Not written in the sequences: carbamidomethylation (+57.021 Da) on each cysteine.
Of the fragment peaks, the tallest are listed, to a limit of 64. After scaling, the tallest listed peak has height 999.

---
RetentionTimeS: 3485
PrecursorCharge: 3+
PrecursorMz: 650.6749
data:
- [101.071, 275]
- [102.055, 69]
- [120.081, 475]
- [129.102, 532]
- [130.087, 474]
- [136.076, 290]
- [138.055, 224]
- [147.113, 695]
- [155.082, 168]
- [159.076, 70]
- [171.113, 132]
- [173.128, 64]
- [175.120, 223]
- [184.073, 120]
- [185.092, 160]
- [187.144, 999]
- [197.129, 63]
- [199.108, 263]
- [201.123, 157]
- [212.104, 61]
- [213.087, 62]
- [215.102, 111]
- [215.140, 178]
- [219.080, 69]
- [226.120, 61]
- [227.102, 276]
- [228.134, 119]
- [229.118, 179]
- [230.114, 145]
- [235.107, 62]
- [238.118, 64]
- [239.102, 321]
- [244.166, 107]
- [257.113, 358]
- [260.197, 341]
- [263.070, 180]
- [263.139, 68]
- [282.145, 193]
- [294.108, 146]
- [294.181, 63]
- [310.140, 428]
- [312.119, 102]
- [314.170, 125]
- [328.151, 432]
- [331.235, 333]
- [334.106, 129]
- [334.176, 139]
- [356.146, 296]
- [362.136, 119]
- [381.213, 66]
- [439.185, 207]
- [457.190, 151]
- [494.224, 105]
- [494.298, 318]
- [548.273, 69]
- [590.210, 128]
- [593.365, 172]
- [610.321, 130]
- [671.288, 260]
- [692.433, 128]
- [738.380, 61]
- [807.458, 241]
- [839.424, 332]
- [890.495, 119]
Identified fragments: 187.144 is a2 | 147.113 is y1 | 129.102 is y1-18 | 120.081 is Imm-F | 130.087 is y1-17 | 839.424 is y7 | 356.146 is PEE internal | 101.071 is Imm-Q | 671.288 is PEETVD internal | 215.140 is b2 | 457.190 is PEET internal | 610.321 is y5 | 102.055 is Imm-E | 381.213 is y3 | 197.129 is b2-18 | 294.181 is y2 | 738.380 is y6
Match: TLPEETVDLITQQTSFK
Estimated probability: 0.90
Modified residues: none
Elemental formula: C86H140N20O31
Bond coverage: 7 of 16
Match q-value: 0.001
From protein: Sulfotransferase (LOC101088902, A0ABI7ZWZ8)
Taxon: Felis catus
Measured neutral mass: 1949.003 Da

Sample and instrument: Derived from Felis catus. The sample: material: brain tissue; health: healthy. Digest: trypsin. The mass spectrometer used was Q Exactive HF, with HCD as the fragmentation method.